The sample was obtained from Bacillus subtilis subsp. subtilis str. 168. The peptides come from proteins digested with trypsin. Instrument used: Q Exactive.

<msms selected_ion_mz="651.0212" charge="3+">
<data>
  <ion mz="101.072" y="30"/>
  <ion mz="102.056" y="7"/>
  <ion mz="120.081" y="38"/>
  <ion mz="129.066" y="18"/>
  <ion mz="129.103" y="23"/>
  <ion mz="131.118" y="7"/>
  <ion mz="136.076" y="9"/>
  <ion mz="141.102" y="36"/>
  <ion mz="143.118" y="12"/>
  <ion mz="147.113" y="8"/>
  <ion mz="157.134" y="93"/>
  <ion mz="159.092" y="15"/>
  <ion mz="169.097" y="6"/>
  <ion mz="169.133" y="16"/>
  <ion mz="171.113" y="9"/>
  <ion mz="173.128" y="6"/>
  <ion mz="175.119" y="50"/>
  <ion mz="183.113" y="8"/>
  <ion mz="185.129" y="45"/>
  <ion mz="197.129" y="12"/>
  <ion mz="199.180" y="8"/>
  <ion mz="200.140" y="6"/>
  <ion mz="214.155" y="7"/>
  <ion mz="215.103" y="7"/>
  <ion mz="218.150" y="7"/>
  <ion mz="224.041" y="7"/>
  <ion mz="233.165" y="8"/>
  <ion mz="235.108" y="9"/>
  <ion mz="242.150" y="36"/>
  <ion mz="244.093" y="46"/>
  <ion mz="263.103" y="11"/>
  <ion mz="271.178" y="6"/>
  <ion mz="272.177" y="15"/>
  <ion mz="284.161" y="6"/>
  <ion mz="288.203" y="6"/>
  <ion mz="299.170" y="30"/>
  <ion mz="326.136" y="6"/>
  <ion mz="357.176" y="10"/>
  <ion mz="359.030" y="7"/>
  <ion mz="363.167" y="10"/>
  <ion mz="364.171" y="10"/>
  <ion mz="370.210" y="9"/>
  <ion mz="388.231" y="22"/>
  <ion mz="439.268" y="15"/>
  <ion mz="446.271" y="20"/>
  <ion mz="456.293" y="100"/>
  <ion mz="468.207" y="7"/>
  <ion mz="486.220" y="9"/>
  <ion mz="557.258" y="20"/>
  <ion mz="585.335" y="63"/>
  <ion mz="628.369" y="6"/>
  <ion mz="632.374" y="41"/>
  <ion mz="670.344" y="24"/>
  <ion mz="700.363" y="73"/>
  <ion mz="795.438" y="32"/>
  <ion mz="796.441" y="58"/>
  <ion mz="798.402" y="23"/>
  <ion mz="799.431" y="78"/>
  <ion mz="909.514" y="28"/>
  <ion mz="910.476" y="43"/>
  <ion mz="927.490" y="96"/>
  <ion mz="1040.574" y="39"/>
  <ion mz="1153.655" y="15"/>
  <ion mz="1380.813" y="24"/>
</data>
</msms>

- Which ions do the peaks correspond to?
  175.119: y1
288.203: y2
456.293: y4
585.335: y5
700.363: y6
799.431: y7
927.490: y8
1040.574: y9
1153.655: y10
185.129: b2
557.258: b6
670.344: b7
798.402: b8
271.178: y2-17
439.268: y4-17
157.134: a2
129.066: internal AG
141.102: internal PA-28
143.118: internal GI-28
169.097: internal PA
171.113: internal GI
214.155: internal IQ-28
215.103: internal VD
242.150: internal IQ
244.093: internal DAG
299.170: internal GIQ
357.176: internal DAGI
370.210: internal AGIQ
101.072: imm. Q
102.056: imm. E

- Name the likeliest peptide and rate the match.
  * ALEDAGIQIIQVDEPALR (confidence 99%)

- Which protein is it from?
  5-methyltetrahydropteroyltriglutamate--homocysteine methyltransferase (metE, P80877), residues 591 to 608.

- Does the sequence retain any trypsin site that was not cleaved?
  None present.

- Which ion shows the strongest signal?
  The peak at m/z 456.293 is y4: the last 4 residues (PALR), charge 1+.

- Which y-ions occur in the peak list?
  y1, y2, y4, y5, y6, y7, y8, y9 and y10.